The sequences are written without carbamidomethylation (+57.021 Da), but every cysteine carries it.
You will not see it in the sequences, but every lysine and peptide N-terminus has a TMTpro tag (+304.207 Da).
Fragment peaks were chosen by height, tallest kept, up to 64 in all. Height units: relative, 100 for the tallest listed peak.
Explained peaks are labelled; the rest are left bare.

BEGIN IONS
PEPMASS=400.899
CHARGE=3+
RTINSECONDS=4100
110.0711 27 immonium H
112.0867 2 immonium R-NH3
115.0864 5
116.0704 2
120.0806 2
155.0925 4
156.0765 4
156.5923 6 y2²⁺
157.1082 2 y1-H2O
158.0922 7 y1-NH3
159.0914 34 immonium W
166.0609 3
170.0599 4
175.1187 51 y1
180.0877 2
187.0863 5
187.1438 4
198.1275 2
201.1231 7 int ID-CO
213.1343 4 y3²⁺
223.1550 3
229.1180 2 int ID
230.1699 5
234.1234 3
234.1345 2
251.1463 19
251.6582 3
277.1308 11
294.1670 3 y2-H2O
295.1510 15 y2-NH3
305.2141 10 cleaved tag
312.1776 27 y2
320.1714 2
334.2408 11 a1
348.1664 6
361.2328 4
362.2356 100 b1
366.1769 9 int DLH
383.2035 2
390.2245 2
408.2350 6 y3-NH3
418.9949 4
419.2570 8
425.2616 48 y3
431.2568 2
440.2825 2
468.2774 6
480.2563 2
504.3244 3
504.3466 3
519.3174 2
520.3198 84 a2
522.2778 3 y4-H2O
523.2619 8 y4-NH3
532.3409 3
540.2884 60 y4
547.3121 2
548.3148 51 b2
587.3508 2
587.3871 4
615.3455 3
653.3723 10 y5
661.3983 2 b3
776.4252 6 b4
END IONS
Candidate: GWIDLHR, confident, 99%
Elemental formula: C49[13C]7H86N14[15N]2O13 | Monoisotopic mass: 1199.6736 Da | Intensity explained: 81% | Cleavages seen: 6 of 6 | Protein: Core-binding factor subunit beta (Cbfb, Q08024) | Location: 112-118 | Species: Mus musculus | Order not shown by the fragments: none

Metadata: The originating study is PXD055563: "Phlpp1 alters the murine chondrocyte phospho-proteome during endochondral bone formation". Sample: Mus musculus. The sample was digested using trypsin. The peptides were measured on Orbitrap Fusion Lumos.